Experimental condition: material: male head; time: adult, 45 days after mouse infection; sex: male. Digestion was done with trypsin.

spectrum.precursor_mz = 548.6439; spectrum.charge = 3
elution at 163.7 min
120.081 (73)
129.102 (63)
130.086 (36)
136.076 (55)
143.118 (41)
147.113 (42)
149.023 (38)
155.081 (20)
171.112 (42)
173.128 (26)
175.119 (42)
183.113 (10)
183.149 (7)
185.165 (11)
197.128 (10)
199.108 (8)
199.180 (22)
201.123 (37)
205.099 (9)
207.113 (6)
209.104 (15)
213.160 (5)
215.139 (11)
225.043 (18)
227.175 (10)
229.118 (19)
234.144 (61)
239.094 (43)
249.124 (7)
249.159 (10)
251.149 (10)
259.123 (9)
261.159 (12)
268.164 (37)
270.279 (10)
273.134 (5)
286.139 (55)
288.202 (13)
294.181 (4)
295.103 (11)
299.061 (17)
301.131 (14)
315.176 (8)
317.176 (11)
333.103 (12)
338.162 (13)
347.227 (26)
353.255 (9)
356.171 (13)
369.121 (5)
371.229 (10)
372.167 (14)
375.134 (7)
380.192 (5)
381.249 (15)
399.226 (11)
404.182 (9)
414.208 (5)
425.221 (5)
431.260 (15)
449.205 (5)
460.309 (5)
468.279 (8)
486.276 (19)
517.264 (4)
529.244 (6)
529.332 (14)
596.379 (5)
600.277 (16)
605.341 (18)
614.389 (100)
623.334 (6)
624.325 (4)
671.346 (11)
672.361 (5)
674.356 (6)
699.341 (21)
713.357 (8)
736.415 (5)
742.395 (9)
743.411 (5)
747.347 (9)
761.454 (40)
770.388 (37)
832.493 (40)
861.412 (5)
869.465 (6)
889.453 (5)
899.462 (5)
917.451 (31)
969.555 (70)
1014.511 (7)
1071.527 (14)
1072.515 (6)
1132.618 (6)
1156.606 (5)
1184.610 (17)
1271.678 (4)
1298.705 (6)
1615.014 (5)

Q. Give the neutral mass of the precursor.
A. 1642.910 Da, obtained as 3 × (m/z − 1.00728).

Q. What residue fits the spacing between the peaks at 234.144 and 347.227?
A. The gap equals 113.083 and corresponds to leucine or isoleucine (L/I), which has a residue mass of 113.084.

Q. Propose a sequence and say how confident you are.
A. LGLDLYHAFPGLLSK
ID confidence: near certain, 99%

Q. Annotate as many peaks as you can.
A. y1 (147.113), y2 (234.144), y3 (347.227), y4 (460.309), y6 (614.389), y7 (761.454), y8 (832.493), y9 (969.555), y10 (1132.618), b2 (171.112), b4 (399.226), b11 (1184.610), y1-H2O (129.102), y1-NH3 (130.086), y6-H2O (596.379), y12-NH3^2+ (672.361), a2 (143.118), a4 (371.229), internal-PGL (268.164), internal-GLD (286.139), internal-HAF (356.171), internal-YHA (372.167), internal-PGLL (381.249), internal-PGLLS (468.279), internal-DLYH (529.244), F immonium (120.081), Y immonium (136.076)

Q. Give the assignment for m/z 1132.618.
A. What appears at m/z 1132.618 is y10, namely the last 10 residues (YHAFPGLLSK), charge 1+.

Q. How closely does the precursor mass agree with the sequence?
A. Against the calculated m/z of 548.6434, the error is +1.0 ppm.